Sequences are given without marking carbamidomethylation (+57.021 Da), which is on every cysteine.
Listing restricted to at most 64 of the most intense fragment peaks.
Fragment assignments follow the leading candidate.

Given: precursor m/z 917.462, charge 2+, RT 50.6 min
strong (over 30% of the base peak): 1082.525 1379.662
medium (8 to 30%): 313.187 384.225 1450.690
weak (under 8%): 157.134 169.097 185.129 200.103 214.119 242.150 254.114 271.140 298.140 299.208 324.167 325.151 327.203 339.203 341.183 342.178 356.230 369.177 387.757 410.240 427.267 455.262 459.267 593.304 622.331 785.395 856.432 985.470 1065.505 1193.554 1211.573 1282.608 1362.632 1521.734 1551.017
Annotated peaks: 459.267 = y4+; 622.331 = y5+ +Y; 785.395 = y6+ +Y; 856.432 = y7+ +A; 985.470 = y8+ +E; 1082.525 = y9+ +P; 1211.573 = y10+ +E; 1282.608 = y11+ +A; 1379.662 = y12+ +P; 1450.690 = y13+ +A; 1521.734 = y14+ +A; 185.129 = b2+ +AL; 313.187 = b3+ +Q; 384.225 = b4+ +A; 455.262 = b5+ +A; 1065.505 = y9-NH3+; 1193.554 = y10-H2O+; 1362.632 = y12-NH3+; 157.134 = a2+; 356.230 = a4+; 427.267 = a5+; 169.097 = int. AP; 200.103 = int. QA; 242.150 = int. LQ; 271.140 = int. QAA; 298.140 = int. PAE; 369.177 = int. APAE
Assignment: ALQAAPAEPEAYYNLGR, 99%

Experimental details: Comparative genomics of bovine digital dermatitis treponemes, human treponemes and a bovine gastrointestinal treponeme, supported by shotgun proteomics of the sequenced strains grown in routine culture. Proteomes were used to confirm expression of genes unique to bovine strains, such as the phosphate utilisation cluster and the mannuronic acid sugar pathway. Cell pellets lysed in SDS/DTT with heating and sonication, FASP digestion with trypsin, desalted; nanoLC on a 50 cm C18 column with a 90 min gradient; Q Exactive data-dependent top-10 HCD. Experimental condition: organism: Treponema phagedenis; material: cell pellet. Digestion protease: trypsin. The instrument in this experiment was Q Exactive.